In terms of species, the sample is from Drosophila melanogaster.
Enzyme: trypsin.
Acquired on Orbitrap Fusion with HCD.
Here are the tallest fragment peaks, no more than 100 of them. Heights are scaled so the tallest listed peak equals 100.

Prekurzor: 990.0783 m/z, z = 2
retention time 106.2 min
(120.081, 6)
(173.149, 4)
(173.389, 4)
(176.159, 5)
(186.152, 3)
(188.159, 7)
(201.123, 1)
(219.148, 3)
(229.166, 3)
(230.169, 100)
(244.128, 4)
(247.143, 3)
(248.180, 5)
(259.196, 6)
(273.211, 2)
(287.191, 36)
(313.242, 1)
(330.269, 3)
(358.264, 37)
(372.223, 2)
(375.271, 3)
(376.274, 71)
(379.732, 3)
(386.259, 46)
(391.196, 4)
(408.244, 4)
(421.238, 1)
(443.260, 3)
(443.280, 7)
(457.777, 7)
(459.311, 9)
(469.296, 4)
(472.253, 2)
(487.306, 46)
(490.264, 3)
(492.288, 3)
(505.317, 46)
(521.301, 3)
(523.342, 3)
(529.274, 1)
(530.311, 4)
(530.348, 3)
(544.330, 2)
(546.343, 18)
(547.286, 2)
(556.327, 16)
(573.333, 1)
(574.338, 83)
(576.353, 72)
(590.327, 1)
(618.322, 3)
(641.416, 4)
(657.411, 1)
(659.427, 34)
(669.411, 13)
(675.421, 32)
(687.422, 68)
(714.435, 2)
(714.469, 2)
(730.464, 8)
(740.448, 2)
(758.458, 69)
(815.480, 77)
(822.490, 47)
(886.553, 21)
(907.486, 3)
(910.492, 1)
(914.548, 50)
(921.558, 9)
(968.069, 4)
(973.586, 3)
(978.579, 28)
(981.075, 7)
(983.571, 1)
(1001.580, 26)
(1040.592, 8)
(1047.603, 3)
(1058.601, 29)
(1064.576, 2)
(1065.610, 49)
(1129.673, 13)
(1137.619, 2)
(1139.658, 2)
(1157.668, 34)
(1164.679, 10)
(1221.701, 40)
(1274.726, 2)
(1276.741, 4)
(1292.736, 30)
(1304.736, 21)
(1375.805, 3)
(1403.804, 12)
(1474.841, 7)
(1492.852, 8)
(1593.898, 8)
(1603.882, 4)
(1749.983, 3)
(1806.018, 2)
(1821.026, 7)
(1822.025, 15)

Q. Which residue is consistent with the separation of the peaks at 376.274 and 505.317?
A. Observed 129.043, residue mass 129.043, matched to glutamate (E).

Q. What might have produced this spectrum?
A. {"[+229.1629]-GVTSLAGVSGVFVAEK[+229.1629]": 0.99}

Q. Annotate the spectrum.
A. {"376.274": "y1", "505.317": "y2", "576.353": "y3", "675.421": "y4", "822.490": "y5", "921.558": "y6", "978.579": "y7", "1065.610": "y8", "1164.679": "y9", "1221.701": "y10", "1292.736": "y11", "1492.852": "y13", "1593.898": "y14", "287.191": "b1", "386.259": "b2", "487.306": "b3", "574.338": "b4", "687.422": "b5", "758.458": "b6", "815.480": "b7", "914.548": "b8", "1001.580": "b9", "1058.601": "b10", "1157.668": "b11", "1304.736": "b12", "1403.804": "b13", "1474.841": "b14", "1603.882": "b15", "657.411": "y4-H2O", "1047.603": "y8-H2O", "1274.726": "y11-H2O", "469.296": "b3-H2O", "556.327": "b4-H2O", "669.411": "b5-H2O", "740.448": "b6-H2O", "983.571": "b9-H2O", "1040.592": "b10-H2O", "1139.658": "b11-H2O", "259.196": "a1", "358.264": "a2", "459.311": "a3", "546.343": "a4", "659.427": "a5", "730.464": "a6", "886.553": "a8", "973.586": "a9", "1129.673": "a11", "1276.741": "a12", "1375.805": "a13", "981.075": "precursor-H2O²⁺", "201.123": "int VT", "219.148": "int VF-CO", "244.128": "int GVS", "247.143": "int VF", "391.196": "int SGVF", "120.081": "immonium F", "230.169": "tag ion"}